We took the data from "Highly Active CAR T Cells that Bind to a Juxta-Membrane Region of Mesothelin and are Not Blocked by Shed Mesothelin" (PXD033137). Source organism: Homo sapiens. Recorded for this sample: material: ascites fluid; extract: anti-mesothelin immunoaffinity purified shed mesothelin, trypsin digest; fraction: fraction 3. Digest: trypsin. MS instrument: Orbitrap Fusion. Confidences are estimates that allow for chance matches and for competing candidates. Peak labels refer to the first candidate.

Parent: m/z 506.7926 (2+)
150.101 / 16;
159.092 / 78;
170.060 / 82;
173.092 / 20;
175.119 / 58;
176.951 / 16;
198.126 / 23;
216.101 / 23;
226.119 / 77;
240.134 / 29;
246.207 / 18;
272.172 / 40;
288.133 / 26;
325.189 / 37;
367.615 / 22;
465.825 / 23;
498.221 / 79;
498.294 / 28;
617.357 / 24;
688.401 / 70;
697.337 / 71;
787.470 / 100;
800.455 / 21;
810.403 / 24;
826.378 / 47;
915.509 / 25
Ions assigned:
y1: 175.119
y5: 617.357
y6: 688.401
y7: 787.470
b2: 226.119
b3: 325.189
a2: 198.126
int AT: 173.092
First choice: PQVATLIDR
Certainty: almost certain, 99%
Mods: none; Elemental formula: C44H77N13O14; Explained intensity: 38%; Backbone bonds with an ion: 4 of 8; Protein match: Mesothelin (MSLN, Q13421); Location: 417-425; Taxon: Homo sapiens; Neutral mass: 1011.571 Da; Order not fixed by the main ion series: P1-Q2, T5-D8